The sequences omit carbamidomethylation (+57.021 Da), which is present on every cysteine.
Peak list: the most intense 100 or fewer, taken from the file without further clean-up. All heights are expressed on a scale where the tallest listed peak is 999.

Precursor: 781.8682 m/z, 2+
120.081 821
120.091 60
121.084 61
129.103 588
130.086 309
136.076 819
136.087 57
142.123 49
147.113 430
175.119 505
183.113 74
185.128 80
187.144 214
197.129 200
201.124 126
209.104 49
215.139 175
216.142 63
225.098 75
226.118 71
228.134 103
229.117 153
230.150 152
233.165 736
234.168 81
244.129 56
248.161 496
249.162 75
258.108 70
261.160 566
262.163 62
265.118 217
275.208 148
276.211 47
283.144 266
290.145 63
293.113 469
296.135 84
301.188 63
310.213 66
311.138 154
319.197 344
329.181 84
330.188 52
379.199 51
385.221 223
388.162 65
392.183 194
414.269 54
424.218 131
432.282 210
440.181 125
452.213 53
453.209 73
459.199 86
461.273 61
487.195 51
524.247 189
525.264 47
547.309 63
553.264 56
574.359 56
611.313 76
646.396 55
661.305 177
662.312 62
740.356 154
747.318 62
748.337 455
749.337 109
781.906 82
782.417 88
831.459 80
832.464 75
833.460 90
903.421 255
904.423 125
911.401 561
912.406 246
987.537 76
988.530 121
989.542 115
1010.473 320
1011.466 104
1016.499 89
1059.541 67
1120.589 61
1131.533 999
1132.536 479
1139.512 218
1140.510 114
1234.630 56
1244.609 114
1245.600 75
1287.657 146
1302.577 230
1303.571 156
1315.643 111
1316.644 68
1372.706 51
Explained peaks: y1 +R at 175.12, y2 +D at 290.15, y3 +Y at 453.21, y4 +A at 524.25, y5 +H at 661.31, y6 +S at 748.34, y7 +Y at 911.40, y8 +V at 1010.47, y9 +E at 1139.51, y10 +Y at 1302.58, b2 +LF at 261.16, b3 +Y at 424.22, b4 +E at 553.26, a2 at 233.17, int. SHA at 296.14, int. YSH at 388.16, int. YEV at 392.18, int. FYE at 440.18, int. YSHA at 459.20, int. HAYD at 487.20, Imm-F at 120.08, Imm-Y at 136.08, Imm-F isotope at 121.08, a2 isotope at 234.17, b2 isotope at 262.16, y5 isotope at 662.31, y6 isotope at 749.34, y7 isotope at 912.41, y9 isotope at 1140.51, y10 isotope at 1303.57
Candidate: LFYEVYSHAYDR
Estimated confidence: firm
Other contenders: -
Calculated mass: 1561.7201 Da | Intensity explained: 42% | Taxon: Proteus mirabilis | Stretches of unproven order: L1-F2
Likely also present: IDRPEEYLDIATK/2 at m/z 781.91, with y1 at 147.11, b2 at 229.12, y2 at 248.16, y3 at 319.20, b3 at 385.22, y4 at 432.28, y5 at 547.31, b5 at 611.31, b6 at 740.36, b7 at 903.42, b8 at 1016.50, b9 at 1131.53, b10 at 1244.61

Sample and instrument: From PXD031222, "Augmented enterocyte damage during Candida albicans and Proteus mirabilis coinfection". The study covers Candida albicans and Proteus mirabilis HI4320. Experimental condition: strain: HI4320; medium: KBM cell culture medium; treatment: none (unconditioned medium); time: 5 h. Proteolysis was carried out with trypsin. For these measurements the instrument was Q Exactive HF.